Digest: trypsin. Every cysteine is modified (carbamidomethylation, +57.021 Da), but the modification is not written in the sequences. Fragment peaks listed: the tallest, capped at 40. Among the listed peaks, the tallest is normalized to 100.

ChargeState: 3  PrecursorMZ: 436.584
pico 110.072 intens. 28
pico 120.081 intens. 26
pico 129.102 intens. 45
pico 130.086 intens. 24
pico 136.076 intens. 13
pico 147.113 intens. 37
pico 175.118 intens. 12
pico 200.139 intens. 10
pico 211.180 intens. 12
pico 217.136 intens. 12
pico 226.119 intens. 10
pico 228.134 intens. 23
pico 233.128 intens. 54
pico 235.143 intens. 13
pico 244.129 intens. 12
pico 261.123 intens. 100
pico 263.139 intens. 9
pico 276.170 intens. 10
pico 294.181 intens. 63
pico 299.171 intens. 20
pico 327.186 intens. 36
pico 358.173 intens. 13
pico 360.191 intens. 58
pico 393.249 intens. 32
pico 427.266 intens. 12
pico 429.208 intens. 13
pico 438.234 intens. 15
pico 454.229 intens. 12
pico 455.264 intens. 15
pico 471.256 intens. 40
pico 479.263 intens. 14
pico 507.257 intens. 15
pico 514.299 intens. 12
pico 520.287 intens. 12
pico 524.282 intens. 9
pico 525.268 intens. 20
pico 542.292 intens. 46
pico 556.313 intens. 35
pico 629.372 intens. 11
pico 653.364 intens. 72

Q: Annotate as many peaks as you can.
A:
120.081 → immonium F
129.102 → y1-H2O
130.086 → y1-NH3
136.076 → immonium Y
147.113 → y1
200.139 → int NL-CO
226.119 → b2-H2O
228.134 → int NL
233.128 → int PY-CO
244.129 → b2
261.123 → int PY
263.139 → b5-NH3++
276.170 → y2-H2O
294.181 → y2
299.171 → int NLA
327.186 → y5++
358.173 → b3
360.191 → int PYV
393.249 → y3
427.266 → int KNLA
454.229 → b4-NH3
471.256 → b4
507.257 → int PYVF
514.299 → a5
524.282 → b5-H2O
525.268 → b5-NH3
542.292 → b5
556.313 → y4
653.364 → y5

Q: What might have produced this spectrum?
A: DKNLALPYVFK (confidence 99%)

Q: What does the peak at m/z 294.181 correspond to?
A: The ion y2 accounts for m/z 294.181: the last 2 residues (FK), charge 1+.

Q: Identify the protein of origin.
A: AAEL009994-PA (AaeL_AAEL009994, Q16U76, Aedes aegypti), residues 22 to 32.

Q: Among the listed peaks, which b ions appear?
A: b2, b3, b4 and b5.

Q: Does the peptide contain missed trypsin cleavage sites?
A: 1 skipped, after K2.